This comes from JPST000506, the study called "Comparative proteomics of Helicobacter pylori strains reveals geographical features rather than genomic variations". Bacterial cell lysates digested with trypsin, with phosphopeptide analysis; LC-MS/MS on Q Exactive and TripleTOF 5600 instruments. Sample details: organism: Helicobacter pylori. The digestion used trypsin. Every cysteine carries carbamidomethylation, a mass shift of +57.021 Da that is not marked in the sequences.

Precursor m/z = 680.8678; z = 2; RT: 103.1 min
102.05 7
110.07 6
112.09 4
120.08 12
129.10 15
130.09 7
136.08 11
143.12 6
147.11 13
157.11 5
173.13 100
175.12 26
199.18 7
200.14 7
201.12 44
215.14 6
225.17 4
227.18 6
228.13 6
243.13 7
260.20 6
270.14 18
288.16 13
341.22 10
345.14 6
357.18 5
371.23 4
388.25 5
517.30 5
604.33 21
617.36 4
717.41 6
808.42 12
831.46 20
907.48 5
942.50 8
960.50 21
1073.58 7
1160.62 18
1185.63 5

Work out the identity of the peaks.
m/z 102.05: E immonium
m/z 129.10: y1-H2O
m/z 130.09: y1-NH3
m/z 147.11: y1
m/z 173.13: a2
m/z 200.14: internal NL-CO
m/z 201.12: b2
m/z 215.14: internal LE-CO
m/z 228.13: internal NL
m/z 243.13: internal LE
m/z 260.20: y2
m/z 270.14: b3-H2O
m/z 288.16: b3
m/z 345.14: internal SEQ
m/z 357.18: internal LEN
m/z 371.23: y3-NH3
m/z 388.25: y3
m/z 517.30: y4
m/z 604.33: y5
m/z 717.41: y6
m/z 831.46: y7
m/z 960.50: y8
m/z 1073.58: y9
m/z 1160.62: y10

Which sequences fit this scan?
SLSLENLSEQIK
Estimated confidence: almost certain, 99%
Alternative assignments: n/a